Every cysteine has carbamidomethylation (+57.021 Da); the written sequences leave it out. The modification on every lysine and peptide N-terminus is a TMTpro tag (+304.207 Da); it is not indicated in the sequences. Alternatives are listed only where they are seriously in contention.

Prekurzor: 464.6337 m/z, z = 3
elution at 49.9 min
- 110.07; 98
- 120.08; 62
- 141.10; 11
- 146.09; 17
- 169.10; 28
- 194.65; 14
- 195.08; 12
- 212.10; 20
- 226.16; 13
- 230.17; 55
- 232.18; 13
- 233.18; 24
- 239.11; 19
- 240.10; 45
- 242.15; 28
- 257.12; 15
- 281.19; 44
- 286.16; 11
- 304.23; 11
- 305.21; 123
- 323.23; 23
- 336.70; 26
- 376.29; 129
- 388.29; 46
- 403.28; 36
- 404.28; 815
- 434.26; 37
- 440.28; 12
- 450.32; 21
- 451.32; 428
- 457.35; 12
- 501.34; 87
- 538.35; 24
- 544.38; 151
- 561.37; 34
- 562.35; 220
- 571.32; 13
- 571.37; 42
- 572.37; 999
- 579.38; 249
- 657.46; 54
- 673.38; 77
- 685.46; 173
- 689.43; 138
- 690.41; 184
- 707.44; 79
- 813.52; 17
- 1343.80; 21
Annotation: internal PA-CO (141.10); internal PA (169.10); y1²⁺ (226.16); internal IQ (242.15); internal QQ (257.12); tag ion (305.21); a1 (376.29); b1 (404.28); y1 (451.32); b2 (501.34); a3 (544.38); y2-H2O (561.37); y2-NH3 (562.35); b3 (572.37); y2 (579.38); a4 (657.46); b4 (685.46); y3-H2O (689.43); y3-NH3 (690.41); y3 (707.44); b5 (813.52)
Candidate: VPAIQQK
Match confidence: low, 50%
Other candidates: VPALQQK, low, 50%
Precursor neutral mass: 1390.879 Da

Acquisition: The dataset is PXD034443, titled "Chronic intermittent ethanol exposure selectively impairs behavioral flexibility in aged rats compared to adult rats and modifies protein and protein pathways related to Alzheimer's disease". Sample: Rattus norvegicus. The sample: material: hippocampus; time: young adult (8 weeks old at start); tmt mix: ethanol gavage and water gavage rats; fraction: 13. enzyme=trypsin. Tandem mass spectra were obtained on Q Exactive HF.